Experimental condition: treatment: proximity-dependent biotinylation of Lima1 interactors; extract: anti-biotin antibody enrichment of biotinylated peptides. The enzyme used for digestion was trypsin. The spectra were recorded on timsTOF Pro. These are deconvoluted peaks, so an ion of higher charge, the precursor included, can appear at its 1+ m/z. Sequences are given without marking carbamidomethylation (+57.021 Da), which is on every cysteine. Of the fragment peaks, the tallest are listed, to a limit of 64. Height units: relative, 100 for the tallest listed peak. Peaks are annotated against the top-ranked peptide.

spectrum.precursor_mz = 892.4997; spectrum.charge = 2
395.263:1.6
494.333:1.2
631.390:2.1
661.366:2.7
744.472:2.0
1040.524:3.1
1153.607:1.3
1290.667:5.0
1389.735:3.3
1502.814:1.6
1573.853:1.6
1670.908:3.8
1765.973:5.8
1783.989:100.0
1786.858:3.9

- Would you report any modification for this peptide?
  None to report.

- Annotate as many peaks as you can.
  395.263 b4+, 494.333 b5+, 631.390 b6+, 661.366 y5+, 744.472 b7+, 1040.524 y8+, 1153.607 y9+, 1290.667 y10+, 1389.735 y11+, 1502.814 y12+, 1573.853 y13+, 1670.908 y14+, 1783.989 parent+

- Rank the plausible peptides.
  LPAIVHINHQPFLER
Probability: 99%

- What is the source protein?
  Probable ATP-dependent RNA helicase DDX5 (Ddx5, Q61656), residues 150 to 164; number of other genes with the same peptide: 1.

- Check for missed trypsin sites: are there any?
  Missed cleavages: none.

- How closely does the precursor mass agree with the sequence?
  m/z (calc) = 892.5019; error = -2.5 ppm.